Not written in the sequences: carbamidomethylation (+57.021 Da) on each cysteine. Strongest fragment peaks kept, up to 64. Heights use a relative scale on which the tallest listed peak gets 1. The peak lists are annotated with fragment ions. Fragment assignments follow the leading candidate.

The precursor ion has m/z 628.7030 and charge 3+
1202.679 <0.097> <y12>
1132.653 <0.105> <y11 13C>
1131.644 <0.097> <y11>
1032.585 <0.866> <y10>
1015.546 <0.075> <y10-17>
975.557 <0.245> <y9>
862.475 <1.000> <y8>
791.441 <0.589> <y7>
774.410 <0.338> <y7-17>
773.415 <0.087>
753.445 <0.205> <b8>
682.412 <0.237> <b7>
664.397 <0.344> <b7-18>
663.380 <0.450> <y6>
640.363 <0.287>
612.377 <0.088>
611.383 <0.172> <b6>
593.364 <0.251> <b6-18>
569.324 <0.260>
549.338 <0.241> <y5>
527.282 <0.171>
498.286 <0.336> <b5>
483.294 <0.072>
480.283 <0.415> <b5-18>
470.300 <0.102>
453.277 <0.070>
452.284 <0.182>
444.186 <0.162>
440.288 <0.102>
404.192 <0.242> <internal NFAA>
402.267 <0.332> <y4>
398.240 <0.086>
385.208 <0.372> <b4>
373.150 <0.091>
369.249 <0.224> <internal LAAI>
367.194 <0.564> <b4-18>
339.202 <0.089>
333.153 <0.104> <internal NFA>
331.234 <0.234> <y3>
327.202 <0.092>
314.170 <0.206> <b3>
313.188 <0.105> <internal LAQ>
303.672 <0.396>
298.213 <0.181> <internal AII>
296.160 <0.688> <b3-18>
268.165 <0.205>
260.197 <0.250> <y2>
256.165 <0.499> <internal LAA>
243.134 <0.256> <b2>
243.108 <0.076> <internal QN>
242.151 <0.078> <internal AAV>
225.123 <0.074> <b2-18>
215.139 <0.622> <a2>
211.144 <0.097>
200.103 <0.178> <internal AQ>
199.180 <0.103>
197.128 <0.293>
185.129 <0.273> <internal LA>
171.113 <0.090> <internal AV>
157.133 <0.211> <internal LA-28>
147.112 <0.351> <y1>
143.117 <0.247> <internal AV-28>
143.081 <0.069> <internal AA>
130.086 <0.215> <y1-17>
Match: ELAAIIAAVGLAQNFAALK
Posterior probability: 0.99
Modifications: none
Chemical formula: C87H146N22O24
Calculated monoisotopic mass: 1883.0880 Da
Intensity explained: 81%
Bonds covered: 17 of 18
Observed mass: 1883.087 Da

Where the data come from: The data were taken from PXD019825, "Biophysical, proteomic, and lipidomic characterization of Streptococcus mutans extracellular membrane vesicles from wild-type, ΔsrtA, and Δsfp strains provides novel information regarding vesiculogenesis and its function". Taxon: Streptococcus mutans serotype C. Sample conditions: material: cytoplasmic membrane; medium: Terleckyj defined medium; genotype: wild type. The peptides result from digestion with trypsin. Instrument of acquisition: Q Exactive HF.